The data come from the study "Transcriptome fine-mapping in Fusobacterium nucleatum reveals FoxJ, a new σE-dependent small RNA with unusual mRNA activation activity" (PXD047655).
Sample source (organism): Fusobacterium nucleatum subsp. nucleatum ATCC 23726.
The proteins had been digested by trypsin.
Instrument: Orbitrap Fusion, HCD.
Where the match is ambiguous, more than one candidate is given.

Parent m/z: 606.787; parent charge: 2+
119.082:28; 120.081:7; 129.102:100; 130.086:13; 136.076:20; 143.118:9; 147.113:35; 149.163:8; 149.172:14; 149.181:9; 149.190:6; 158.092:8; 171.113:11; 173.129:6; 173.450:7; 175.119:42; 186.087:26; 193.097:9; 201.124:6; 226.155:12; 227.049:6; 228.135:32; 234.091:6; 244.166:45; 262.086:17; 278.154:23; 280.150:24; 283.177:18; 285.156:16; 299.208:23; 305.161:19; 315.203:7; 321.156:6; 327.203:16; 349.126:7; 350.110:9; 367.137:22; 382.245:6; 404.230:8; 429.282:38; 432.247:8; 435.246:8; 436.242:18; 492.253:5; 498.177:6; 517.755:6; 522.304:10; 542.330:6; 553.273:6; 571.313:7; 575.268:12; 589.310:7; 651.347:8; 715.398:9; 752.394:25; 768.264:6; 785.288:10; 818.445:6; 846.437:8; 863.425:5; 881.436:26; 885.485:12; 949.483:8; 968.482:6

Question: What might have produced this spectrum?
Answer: DNHMTGEIAPK (prob. 99%)

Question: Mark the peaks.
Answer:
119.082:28 n/a; 120.081:7 n/a; 129.102:100 y1-H2O+; 130.086:13 y1-NH3+; 136.076:20 n/a; 143.118:9 n/a; 147.113:35 y1+; 149.163:8 n/a; 149.172:14 n/a; 149.181:9 n/a; 149.190:6 n/a; 158.092:8 n/a; 171.113:11 n/a; 173.129:6 n/a; 173.450:7 n/a; 175.119:42 n/a; 186.087:26 n/a; 193.097:9 n/a; 201.124:6 n/a; 226.155:12 y2-H2O+; 227.049:6 n/a; 228.135:32 n/a; 234.091:6 n/a; 244.166:45 y2+; 262.086:17 n/a; 278.154:23 n/a; 280.150:24 n/a; 283.177:18 n/a; 285.156:16 n/a; 299.208:23 n/a; 305.161:19 n/a; 315.203:7 y3+; 321.156:6 n/a; 327.203:16 n/a; 349.126:7 b3-H2O+; 350.110:9 b3-NH3+; 367.137:22 b3+; 382.245:6 n/a; 404.230:8 n/a; 429.282:38 n/a; 432.247:8 n/a; 435.246:8 n/a; 436.242:18 n/a; 492.253:5 y9++; 498.177:6 b4+; 517.755:6 n/a; 522.304:10 n/a; 542.330:6 n/a; 553.273:6 n/a; 571.313:7 n/a; 575.268:12 n/a; 589.310:7 n/a; 651.347:8 n/a; 715.398:9 y7+; 752.394:25 n/a; 768.264:6 b7-NH3+; 785.288:10 b7+; 818.445:6 n/a; 846.437:8 y8+; 863.425:5 n/a; 881.436:26 n/a; 885.485:12 n/a; 949.483:8 n/a; 968.482:6 n/a